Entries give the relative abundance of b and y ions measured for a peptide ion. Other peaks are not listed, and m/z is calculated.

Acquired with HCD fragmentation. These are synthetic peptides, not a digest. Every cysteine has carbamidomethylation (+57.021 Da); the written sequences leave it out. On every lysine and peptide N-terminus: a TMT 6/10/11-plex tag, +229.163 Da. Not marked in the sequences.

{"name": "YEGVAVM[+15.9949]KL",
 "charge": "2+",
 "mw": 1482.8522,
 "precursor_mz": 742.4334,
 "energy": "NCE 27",
 "x": [393.234,489.360,522.276,579.298,636.395,676.886,678.366,749.403,806.501,848.472,905.569,962.591,995.507,1091.633],
 "rel_int": [830,290,970,240,350,1000,740,440,400,340,40,380,80,230],
 "annotation": ["b1","y2","b2","b3","y3","b8(2+)","b4","b5","y5","b6","y6","y7","b7","y8"]}

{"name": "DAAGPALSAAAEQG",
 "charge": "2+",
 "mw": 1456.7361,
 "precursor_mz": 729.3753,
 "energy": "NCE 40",
 "x": [204.098,345.197,416.234,487.271,544.293,641.346,712.383,825.467,912.499,983.536,1054.573,1125.610],
 "rel_int": [120,120,170,310,830,80,1000,200,130,90,60,20],
 "annotation": ["y2","b1","b2","b3","b4","b5","b6","b7","b8","b9","b10","b11"]}

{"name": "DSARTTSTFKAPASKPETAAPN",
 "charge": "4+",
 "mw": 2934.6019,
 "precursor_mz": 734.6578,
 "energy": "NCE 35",
 "x": [133.061,230.114,301.151,330.187,345.197,503.266,518.628,542.307,598.337,627.347,659.367,746.433,777.438,778.784,812.957,821.799,855.481,864.478,870.506,879.160,902.839,940.518],
 "rel_int": [70,1000,80,50,50,10,20,50,20,10,40,60,30,10,40,60,80,40,50,130,110,10],
 "annotation": ["y1","y2","y3","b4(2+)","b1","b3","b10(3+)","b11(3+)","b13(3+)","b14(3+)","b4","b15(3+)","b10(2+)","b16(3+)","b11(2+)","b17(3+)","b18(3+)","y21(3+)","y13(2+)","b19(3+)","b20(3+)","b14(2+)"]}

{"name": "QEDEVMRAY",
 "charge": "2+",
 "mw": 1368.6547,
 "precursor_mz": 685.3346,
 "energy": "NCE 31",
 "x": [182.081,253.118,358.229,409.219,487.271,540.260,559.279,594.798,602.298,639.328,731.341,768.371,830.409,883.398,961.450,1012.440],
 "rel_int": [120,110,240,70,220,90,960,280,1000,340,770,960,820,250,300,340],
 "annotation": ["y1","y2","b1","y3","b2","y4","b7(2+)","b8(2+)","b3","y5","b4","y6","b5","y7","b6","y8"]}

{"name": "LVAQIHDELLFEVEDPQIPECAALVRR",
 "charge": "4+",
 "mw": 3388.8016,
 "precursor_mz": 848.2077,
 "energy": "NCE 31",
 "x": [175.119,423.242,442.323,446.284,503.798,513.360,536.290,568.319,624.861,641.418,681.403,705.388,754.502,754.937,762.901,819.459,827.422,868.993,876.957,879.443,891.561,933.514,941.478,991.028,1015.012,1071.573,1072.571,1103.583,1128.096,1192.618,1248.715,1250.131,1318.661,1361.799,1409.768],
 "rel_int": [20,10,10,70,130,20,40,330,400,80,250,1000,110,70,40,150,60,50,100,40,10,40,120,190,290,190,70,10,70,50,20,90,20,10,10],
 "annotation": ["y1","y7(2+)","b2","b6(2+)","b7(2+)","b3","y9(2+)","b8(2+)","b9(2+)","b4","b10(2+)","y12(2+)","b5","b11(2+)","y13(2+)","b12(2+)","y14(2+)","b13(2+)","y15(2+)","y22(3+)","b6","b14(2+)","y16(2+)","b15(2+)","y17(2+)","y9","b26(3+)","b17(2+)","y19(2+)","y20(2+)","b9","y21(2+)","y22(2+)","b10","y12"]}

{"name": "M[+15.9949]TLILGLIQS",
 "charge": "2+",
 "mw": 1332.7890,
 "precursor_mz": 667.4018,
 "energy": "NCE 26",
 "x": [234.108,347.193,591.337,630.382,704.421,817.505,874.527,987.611,1100.695],
 "rel_int": [260,70,60,20,240,190,820,1000,590],
 "annotation": ["y2","y3","b3","y6","b4","b5","b6","b7","b8"]}

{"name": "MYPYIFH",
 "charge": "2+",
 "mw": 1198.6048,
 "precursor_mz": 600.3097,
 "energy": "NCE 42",
 "x": [156.077,303.145,361.211,524.274,621.327,784.390,897.474],
 "rel_int": [1000,160,490,850,130,310,40],
 "annotation": ["y1","y2","b1","b2","b3","b4","b5"]}

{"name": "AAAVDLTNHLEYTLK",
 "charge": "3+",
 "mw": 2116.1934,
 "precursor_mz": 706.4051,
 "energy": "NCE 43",
 "x": [301.207,372.244,376.276,443.282,489.360,542.350,561.809,590.407,618.351,657.377,682.872,753.471,770.461,871.509,882.513,985.552,995.597],
 "rel_int": [150,210,450,400,240,270,100,240,10,1000,30,200,250,180,230,260,100],
 "annotation": ["b1","b2","y1","b3","y2","b4","b9(2+)","y3","b10(2+)","b5","b11(2+)","y4","b6","b7","y5","b8","y6"]}

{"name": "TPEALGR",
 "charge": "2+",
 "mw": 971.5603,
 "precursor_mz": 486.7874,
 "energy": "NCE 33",
 "x": [175.119,232.140,321.682,331.218,345.224,416.262,545.304,557.313,628.350,642.357,741.434,798.456],
 "rel_int": [600,80,60,1000,40,580,30,450,510,890,250,190],
 "annotation": ["y1","y2","y6(2+)","b1","y3","y4","y5","b3","b4","y6","b5","b6"]}

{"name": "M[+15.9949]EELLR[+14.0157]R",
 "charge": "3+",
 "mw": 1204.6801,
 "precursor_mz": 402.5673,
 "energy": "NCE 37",
 "x": [173.121,175.119,229.664,286.206,345.236,350.727,377.206,415.248,458.320,506.248,635.291,829.489],
 "rel_int": [20,1000,70,730,60,440,100,510,50,90,80,30],
 "annotation": ["y2(2+)","y1","y3(2+)","y4(2+)","y2","y5(2+)","b1","y6(2+)","y3","b2","b3","y6"]}

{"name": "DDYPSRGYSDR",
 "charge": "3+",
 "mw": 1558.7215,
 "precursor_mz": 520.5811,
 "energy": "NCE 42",
 "x": [175.119,290.146,345.197,377.178,460.224,469.228,482.240,510.751,540.241,550.760,597.263,608.273,623.287,635.799,693.312,807.372],
 "rel_int": [680,20,160,80,1000,70,40,20,50,540,240,140,350,20,120,30],
 "annotation": ["y1","y2","b1","y3","b2","y8(2+)","b6(2+)","b7(2+)","y4","y9(2+)","y5","y10(2+)","b3","b9(2+)","b10(2+)","b5"]}

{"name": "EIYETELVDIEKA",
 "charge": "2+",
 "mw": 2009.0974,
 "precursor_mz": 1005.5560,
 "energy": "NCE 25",
 "x": [359.213,447.313,472.297,576.355,635.360,689.440,764.403,804.466,865.450,903.535,961.032,994.493,1016.619,1107.577,1145.661,1206.646,1246.709,1321.672,1375.752,1434.757,1538.815,1563.799],
 "rel_int": [330,390,420,290,270,730,380,440,170,270,1000,360,260,350,170,410,240,540,130,90,260,110],
 "annotation": ["b1","y2","b2","y3","b3","y4","b4","y5","b5","y6","b12(2+)","b6","y7","b7","y8","b8","y9","b9","y10","b10","y11","b11"]}